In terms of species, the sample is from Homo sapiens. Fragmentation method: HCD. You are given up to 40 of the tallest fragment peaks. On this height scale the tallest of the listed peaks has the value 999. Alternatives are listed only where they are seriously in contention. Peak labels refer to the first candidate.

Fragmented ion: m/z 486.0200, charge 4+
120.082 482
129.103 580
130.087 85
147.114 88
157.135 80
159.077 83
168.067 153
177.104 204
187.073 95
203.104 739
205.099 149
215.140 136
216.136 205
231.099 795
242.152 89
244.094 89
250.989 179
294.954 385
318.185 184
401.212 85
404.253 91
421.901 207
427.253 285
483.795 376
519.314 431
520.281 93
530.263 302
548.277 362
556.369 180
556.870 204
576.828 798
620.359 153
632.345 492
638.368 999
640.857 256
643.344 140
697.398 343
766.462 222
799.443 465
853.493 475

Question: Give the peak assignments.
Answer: imm F = 120.082, y1-18 = 129.103, y1-17 = 130.087, y1 = 147.114, internal-GT = 159.077, internal-GF-28 = 177.104, internal-DA = 187.073, a2 = 203.104, internal-GF = 205.099, internal-SK = 216.136, b2 = 231.099, internal-LQ = 242.152, internal-QD = 244.094, internal-IGF = 318.185, y4 = 404.253, y8^2+ = 427.253, y9^2+ = 483.795, y10^2+ = 519.314, a5 = 520.281, b5-18 = 530.263, b5 = 548.277, y11^2+ = 576.828, y6-18 = 620.359, y12-17^2+ = 632.345, y6 = 638.368, y12^2+ = 640.857, b6-18 = 643.344, y13^2+ = 697.398, y7 = 766.462, y15^2+ = 799.443, y8 = 853.493

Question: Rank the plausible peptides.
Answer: TEIGFLQDALSKPHGTVK (0.99)

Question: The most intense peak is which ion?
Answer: The peak at m/z 638.368 is y6: the last 6 residues (PHGTVK), charge 1+.